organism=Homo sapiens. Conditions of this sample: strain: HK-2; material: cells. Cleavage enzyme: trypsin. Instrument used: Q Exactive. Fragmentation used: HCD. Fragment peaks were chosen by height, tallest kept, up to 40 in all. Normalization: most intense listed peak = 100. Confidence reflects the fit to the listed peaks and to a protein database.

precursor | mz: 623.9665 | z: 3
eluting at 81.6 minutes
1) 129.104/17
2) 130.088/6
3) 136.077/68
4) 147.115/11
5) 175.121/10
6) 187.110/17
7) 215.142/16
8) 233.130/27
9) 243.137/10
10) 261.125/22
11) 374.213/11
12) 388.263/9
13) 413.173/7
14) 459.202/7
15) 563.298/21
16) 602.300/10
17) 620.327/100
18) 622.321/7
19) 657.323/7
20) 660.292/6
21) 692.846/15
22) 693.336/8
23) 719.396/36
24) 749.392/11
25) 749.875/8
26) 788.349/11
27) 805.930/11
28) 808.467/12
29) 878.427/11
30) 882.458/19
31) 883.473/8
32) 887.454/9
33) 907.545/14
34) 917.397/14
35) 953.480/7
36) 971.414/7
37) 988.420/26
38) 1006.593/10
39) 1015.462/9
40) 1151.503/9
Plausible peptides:
* WPDFNQEAYVGGTMVR | very likely, 90%
Chemical formula: C84H120N22O25S
Calculated monoisotopic mass: 1868.8516 Da
From protein: Polypeptide N-acetylgalactosaminyltransferase 2 (GALNT2, Q10471)
Protein's organism: Homo sapiens
Observed mass: 1868.878 Da
Residues the ladder does not order: W1-N5, G12-V15
Fragment ions:
y1 +R: 175.121
y5: 563.298
y6 +G: 620.327
y7 +V: 719.396
y8 +Y: 882.458
y9 +A: 953.480
b5: 660.292
b6 +Q: 788.349
b7 +E: 917.397
b8 +A: 988.420
b9 +Y: 1151.503
y6-H2O: 602.300
b8-NH3: 971.414
Imm-Y: 136.077